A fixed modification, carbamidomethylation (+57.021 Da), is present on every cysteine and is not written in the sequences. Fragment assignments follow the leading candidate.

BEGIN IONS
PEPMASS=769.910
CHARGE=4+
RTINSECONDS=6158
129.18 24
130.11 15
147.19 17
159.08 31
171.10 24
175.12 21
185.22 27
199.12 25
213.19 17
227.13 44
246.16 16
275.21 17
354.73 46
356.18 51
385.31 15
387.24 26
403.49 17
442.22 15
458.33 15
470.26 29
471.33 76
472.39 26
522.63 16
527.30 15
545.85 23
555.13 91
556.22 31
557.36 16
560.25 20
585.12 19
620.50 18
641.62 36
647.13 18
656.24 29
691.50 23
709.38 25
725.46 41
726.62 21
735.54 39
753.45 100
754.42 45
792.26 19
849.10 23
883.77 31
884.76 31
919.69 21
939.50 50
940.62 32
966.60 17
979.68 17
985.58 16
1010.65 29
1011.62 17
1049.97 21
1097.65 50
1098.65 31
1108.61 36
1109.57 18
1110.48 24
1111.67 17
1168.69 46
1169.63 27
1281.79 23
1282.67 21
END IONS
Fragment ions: 147.19 y(1) +K, 275.21 y(2) +K, 471.33 y(4) +PV, 939.50 y(10), 470.26 y(10)++, 1010.65 y(11) +A, 1097.65 y(12) +S, 1168.69 y(13) +A, 585.12 y(13)++, 1281.79 y(14) +L, 641.62 y(14)++, 792.26 y(17)++ +MAV, 919.69 y(20)++ +AAL, 1049.97 y(22)++ +EM, 213.19 b(2) +VL, 753.45 b(7), 979.68 b(9) +PE, 1108.61 b(10) +E, 555.13 b(10)++, 620.50 b(11)++ +M, 129.18 y(1)-H2O, 725.46 a(7), 185.22 a(2) or b(3)++, 472.39 y(4) iso1, 754.42 b(7) iso1, 940.62 y(10) iso1, 1011.62 y(11) iso1, 1098.65 y(12) iso1, 1109.57 b(10) iso1, 1169.63 y(13) iso1, 1282.67 y(14) iso1
Top hit: VLRGEPTPEEMAALMAVLASAGGGPAEPVKK, firm, 99%
Mods: none
Elemental formula: C134H226N36O42S2
Calculated monoisotopic mass: 3075.6097 Da
Share of listed intensity explained: 57%
Backbone bonds with an ion: 14 of 30
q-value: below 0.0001
Measured neutral mass: 3075.611 Da

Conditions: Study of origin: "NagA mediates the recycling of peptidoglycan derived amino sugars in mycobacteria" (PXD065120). Species: Mycolicibacterium smegmatis. Sample conditions: material: whole cells; medium: Middlebrook 7H9; time: mid-exponential phase (OD600 0.8); genotype: wild type. The protease used was trypsin. Acquired on Orbitrap Fusion. Fragment masses are of low resolution, good to about 0.5 m/z.